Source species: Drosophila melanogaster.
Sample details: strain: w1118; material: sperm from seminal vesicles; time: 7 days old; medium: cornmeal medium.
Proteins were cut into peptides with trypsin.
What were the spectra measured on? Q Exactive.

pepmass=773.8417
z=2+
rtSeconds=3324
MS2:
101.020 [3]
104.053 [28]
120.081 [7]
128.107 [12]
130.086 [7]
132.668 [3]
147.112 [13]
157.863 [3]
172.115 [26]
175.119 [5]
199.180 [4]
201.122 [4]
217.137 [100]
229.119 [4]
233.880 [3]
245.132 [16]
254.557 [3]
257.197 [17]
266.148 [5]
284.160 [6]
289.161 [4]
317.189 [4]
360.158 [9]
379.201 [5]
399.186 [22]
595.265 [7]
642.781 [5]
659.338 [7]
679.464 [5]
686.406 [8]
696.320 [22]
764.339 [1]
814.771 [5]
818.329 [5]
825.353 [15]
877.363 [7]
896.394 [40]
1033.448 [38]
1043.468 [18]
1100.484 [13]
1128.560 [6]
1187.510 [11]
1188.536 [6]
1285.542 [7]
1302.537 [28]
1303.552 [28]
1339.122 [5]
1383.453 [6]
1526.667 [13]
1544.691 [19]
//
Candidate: MIDSGFAETSETMK (confidence 99%)
Molecular formula: C64H103N15O25S2; Monoisotopic mass: 1545.6691 Da; Bonds covered: 10 of 13; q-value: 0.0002; Residues whose order the peaks leave open: M1-I2, S10-E11, T12-M13
Assigned peaks: 147.112 -> y1, 379.201 -> y3, 595.265 -> y5, 696.320 -> y6, 825.353 -> y7, 896.394 -> y8, 1043.468 -> y9, 1100.484 -> y10, 1187.510 -> y11, 1302.537 -> y12, 245.132 -> b2, 360.158 -> b3, 130.086 -> y1-NH3, 1285.542 -> y12-NH3, 642.781 -> y12-H2O 2+, 217.137 -> a2, 201.122 -> int. ID-CO, 229.119 -> int. ID, 104.053 -> imm M, 120.081 -> imm F, 1303.552 -> y12 iso1